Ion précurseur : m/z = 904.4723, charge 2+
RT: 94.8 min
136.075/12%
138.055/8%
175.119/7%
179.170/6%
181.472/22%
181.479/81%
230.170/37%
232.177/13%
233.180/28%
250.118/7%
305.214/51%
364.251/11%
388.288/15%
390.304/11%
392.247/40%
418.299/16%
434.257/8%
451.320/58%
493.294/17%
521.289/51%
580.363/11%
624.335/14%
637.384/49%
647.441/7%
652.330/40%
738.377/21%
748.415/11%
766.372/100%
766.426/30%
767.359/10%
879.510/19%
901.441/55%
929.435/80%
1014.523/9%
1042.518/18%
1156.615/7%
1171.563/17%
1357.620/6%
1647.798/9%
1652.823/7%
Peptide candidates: {"[TMTpro]-SEMNYIEGEK[TMTpro]": "secure"}
Elemental formula: C66[13C]14H128N14[15N]4O26S
Precursor mass error: -1.0 ppm
Explained intensity: 71%
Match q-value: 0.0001
Source protein: Sorbin and SH3 domain-containing protein 1 (Sorbs1, Q62417)
Species: Mus musculus
Stretches of unproven order: none
Fragment ions: 451.320 -> y1, 580.363 -> y2, 637.384 -> y3, 766.426 -> y4, 879.510 -> y5, 1156.615 -> y7, 392.247 -> b1, 521.289 -> b2, 652.330 -> b3, 766.372 -> b4, 929.435 -> b5, 1042.518 -> b6, 1171.563 -> b7, 1357.620 -> b9, 748.415 -> y4-H2O, 364.251 -> a1, 493.294 -> a2, 624.335 -> a3, 738.377 -> a4, 901.441 -> a5, 1014.523 -> a6, 136.075 -> Imm-Y, 305.214 -> whole tag

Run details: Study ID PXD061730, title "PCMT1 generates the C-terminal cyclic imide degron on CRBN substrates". The study's record names Homo sapiens and Mus musculus. Conditions of this sample: run type: fraction series; material: hippocampus; tmt channels: wild type and Crbn knockout mice (4 each); fraction: 14. Digest: trypsin. MS2 spectra: HCD, acquired on Orbitrap Eclipse.